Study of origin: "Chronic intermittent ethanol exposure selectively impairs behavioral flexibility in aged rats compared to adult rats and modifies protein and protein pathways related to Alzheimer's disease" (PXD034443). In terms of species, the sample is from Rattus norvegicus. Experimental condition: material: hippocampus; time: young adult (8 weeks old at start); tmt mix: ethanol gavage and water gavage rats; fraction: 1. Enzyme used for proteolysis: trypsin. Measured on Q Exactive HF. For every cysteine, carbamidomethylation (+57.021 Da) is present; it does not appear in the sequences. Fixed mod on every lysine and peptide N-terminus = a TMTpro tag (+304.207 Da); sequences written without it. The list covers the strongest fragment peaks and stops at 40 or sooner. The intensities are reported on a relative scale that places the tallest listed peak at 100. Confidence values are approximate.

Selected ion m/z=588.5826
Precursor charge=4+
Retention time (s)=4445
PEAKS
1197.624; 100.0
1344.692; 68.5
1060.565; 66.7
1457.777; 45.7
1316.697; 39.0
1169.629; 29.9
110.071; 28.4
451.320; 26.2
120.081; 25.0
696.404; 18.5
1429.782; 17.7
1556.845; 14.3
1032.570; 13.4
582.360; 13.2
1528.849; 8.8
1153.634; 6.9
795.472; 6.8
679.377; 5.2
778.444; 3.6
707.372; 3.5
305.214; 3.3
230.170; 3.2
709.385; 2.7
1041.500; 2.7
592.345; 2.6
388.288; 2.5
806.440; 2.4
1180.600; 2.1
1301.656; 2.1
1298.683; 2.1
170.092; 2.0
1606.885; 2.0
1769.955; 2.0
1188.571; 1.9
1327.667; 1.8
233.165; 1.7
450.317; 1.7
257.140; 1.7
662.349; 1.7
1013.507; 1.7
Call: FREWHHFLVVNMK
Probability: 0.99
Other candidates: -
Molecular formula: C99[13C]14H169N25[15N]4O23S
Intensity explained: 92%
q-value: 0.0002
Protein: Phosphatidylethanolamine-binding protein 1 (Pebp1, P31044)
Protein's organism: Rattus norvegicus
Precursor neutral mass: 2350.301 Da
Explained peaks: 451.320 [y1]; 582.360 [y2]; 696.404 [y3]; 795.472 [y4]; 1060.565 [b5]; 1197.624 [b6]; 1344.692 [b7]; 1457.777 [b8]; 1556.845 [b9]; 1769.955 [b11]; 679.377 [y3-NH3]; 778.444 [y4-NH3]; 1180.600 [b6-NH3]; 1327.667 [b7-NH3]; 1032.570 [a5]; 1169.629 [a6]; 1316.697 [a7]; 1429.782 [a8]; 1528.849 [a9]; 110.071 [imm(H)]; 120.081 [imm(F)]; 305.214 [whole tag]